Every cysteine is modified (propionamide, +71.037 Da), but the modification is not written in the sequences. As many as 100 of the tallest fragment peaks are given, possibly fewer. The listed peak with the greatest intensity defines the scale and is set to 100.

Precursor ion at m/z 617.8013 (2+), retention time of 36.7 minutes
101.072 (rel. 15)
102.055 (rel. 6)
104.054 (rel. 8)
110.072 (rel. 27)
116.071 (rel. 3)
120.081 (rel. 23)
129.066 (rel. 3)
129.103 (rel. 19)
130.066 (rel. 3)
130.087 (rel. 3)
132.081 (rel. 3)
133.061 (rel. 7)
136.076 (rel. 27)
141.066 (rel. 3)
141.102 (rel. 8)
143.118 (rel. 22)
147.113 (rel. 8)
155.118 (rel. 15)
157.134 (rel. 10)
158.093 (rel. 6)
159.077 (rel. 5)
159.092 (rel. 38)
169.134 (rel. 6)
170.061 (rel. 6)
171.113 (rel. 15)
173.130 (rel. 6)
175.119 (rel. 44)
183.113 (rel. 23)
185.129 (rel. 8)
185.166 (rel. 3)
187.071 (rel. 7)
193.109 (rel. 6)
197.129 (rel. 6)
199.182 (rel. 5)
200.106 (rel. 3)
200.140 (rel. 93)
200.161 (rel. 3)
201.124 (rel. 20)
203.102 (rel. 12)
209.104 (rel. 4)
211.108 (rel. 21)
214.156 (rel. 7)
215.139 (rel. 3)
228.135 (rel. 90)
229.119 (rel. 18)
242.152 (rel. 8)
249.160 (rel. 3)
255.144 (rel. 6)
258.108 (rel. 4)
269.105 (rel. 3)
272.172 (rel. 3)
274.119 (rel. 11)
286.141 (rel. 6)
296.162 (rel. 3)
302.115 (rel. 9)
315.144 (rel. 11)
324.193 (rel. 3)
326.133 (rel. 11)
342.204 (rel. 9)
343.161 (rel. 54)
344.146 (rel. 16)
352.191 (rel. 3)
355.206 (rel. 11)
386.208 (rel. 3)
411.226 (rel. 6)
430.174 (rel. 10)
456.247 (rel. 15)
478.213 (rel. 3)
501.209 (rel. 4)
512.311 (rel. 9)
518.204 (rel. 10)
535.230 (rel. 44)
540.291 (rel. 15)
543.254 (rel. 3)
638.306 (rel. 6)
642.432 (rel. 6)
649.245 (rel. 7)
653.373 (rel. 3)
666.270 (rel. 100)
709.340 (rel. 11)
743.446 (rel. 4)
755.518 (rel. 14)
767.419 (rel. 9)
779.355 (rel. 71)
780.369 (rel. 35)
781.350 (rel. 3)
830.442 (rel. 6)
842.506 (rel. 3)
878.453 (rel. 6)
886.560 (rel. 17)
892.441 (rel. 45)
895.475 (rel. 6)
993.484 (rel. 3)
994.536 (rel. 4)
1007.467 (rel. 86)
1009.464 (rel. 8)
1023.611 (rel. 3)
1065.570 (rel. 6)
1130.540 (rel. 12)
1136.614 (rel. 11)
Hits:
#1 NLDLIMGCER | 99%
Modifications: only the fixed ones
Bonds covered: 7 of 9
Measured neutral mass: 1233.588 Da
Annotation:
ion	m/z
E immonium	102.055
M immonium	104.054
y1-NH3	158.093
y1	175.119
a2	200.140
int LD-CO	201.124
b2-NH3	211.108
b2	228.135
int LD	229.119
b3-NH3	326.133
int LDL	342.204
b3	343.161
b4	456.247
y3	478.213
y4-NH3	518.204
y4	535.230
y5-NH3	649.245
y5	666.270
y6	779.355
y7	892.441
y8	1007.467

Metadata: The proteins had been digested by trypsin. Spectra from Q Exactive.